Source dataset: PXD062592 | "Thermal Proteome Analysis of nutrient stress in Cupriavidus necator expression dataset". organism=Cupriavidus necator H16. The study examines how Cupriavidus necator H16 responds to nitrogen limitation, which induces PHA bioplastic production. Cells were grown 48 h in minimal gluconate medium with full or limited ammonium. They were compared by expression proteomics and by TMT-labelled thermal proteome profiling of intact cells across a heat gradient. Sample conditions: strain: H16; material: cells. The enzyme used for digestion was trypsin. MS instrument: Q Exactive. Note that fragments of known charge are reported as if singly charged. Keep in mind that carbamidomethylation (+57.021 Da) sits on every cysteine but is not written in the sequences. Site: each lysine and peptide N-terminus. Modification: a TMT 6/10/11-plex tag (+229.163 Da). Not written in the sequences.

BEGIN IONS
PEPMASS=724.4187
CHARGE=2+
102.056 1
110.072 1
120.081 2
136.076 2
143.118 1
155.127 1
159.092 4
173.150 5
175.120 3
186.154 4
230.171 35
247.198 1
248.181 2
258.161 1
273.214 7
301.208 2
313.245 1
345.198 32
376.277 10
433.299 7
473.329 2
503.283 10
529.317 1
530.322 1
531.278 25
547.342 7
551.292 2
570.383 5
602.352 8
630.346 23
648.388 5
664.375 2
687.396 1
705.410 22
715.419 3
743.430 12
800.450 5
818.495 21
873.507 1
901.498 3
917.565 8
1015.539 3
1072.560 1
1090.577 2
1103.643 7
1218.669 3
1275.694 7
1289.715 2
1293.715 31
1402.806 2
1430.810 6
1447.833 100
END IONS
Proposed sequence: DWVLGTNGK (near certain)
PTMs: only the fixed ones
Elemental formula: C60[13C]8H108N14[15N]2O18
Explained intensity: 78%
Bonds covered: 8 of 8
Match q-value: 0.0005
Protein: Malate dehydrogenase (mdh, Q0K8F5)
Taxon: Cupriavidus necator
Peak identities: 159.092 (imm. W) | 230.171 (whole tag) | 345.198 (b1) | 376.277 (y1) | 433.299 (y2) | 503.283 (a2) | 531.278 (b2) | 547.342 (y3) | 602.352 (a3) | 630.346 (b3) | 648.388 (y4) | 687.396 (y5-18) | 705.410 (y5) | 715.419 (precursor-18^2) | 743.430 (b4) | 800.450 (b5) | 818.495 (y6) | 873.507 (a6) | 901.498 (b6) | 917.565 (y7) | 1015.539 (b7) | 1072.560 (b8) | 1103.643 (y8) | 1447.833 (precursor)